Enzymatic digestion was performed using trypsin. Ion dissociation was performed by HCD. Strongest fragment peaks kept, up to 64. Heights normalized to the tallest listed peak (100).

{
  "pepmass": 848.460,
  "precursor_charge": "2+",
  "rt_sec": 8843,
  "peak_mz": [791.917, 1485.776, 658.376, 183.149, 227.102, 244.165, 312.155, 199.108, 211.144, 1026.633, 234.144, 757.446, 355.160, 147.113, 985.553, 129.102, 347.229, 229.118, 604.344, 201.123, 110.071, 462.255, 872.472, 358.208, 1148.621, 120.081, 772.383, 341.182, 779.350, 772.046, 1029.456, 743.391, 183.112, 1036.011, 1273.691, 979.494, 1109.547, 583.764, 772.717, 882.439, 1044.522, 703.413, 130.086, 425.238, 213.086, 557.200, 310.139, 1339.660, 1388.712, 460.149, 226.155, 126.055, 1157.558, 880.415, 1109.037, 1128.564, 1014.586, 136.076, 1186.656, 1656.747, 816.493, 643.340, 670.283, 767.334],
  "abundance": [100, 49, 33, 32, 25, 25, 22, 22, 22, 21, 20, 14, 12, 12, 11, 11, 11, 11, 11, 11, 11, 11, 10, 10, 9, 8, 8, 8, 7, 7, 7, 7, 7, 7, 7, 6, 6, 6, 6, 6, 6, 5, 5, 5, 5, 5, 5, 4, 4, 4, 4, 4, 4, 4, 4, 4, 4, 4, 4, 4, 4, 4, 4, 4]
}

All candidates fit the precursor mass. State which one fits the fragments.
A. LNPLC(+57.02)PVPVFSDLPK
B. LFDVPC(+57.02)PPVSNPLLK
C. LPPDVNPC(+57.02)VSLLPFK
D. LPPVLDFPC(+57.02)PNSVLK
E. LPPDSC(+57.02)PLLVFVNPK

Option: E; peptide: LPPDSC(+57.02)PLLVFVNPK. Matching b and y ions: 4 for A, 2 for B, 7 for C, 6 for D and 17 for E.

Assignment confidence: 0.99
Matched peaks: y14++ = 791.917 | y13 = 1485.776 | a2 = 183.149 | y2 = 244.165 | b2 = 211.144 | y9 = 1026.633 | y1 = 147.113 | y1-H2O = 129.102 | y5 = 604.344 | y3 = 358.208 | imm F = 120.081 | y3-NH3 = 341.182 | y13++ = 743.391 | y11 = 1273.691 | y6 = 703.413 | y1-NH3 = 130.086 | PD internal = 213.086 | PPDSC(+57.02) internal = 557.200 | PPD internal = 310.139 | y12 = 1388.712 | PDSC(+57.02) internal = 460.149 | y2-H2O = 226.155 | b8 = 880.415 | y10 = 1186.656 | y7 = 816.493 | b6 = 670.283 | b7 = 767.334